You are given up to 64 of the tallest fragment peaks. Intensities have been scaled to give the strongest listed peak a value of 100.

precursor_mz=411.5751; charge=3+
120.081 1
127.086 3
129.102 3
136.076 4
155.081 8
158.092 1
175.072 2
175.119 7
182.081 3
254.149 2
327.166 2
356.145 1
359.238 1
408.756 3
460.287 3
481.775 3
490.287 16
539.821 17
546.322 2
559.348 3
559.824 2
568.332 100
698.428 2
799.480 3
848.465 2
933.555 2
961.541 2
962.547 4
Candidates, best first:
- PGVYTRVTALR	firm
Modifications: none
Explained intensity: 88%
Annotated peaks:
127.086  a2
136.076  Y immonium
155.081  b2
158.092  y1-NH3
175.119  y1
254.149  b3
359.238  y3
408.756  y7^2+
460.287  y4
481.775  y8-NH3^2+
490.287  y8^2+
539.821  y9^2+
559.824  y10-NH3^2+
568.332  y10^2+
698.428  y6-NH3
799.480  y7-NH3
962.547  y8-NH3

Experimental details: Synthetic tryptic peptides representing human proteins were made in pools of about 1,000 peptides and measured by LC-MS/MS. Runs differ by peptide pool and by fragmentation method (HCD, CID, ETD, EThCD), to build a spectral library for deep-learning spectrum prediction. Experimental condition: run type: standard; material: synthetic tryptic peptide pool. Precursors were fragmented using HCD; instrument: Orbitrap Fusion ETD. The sample consists of synthetic peptides.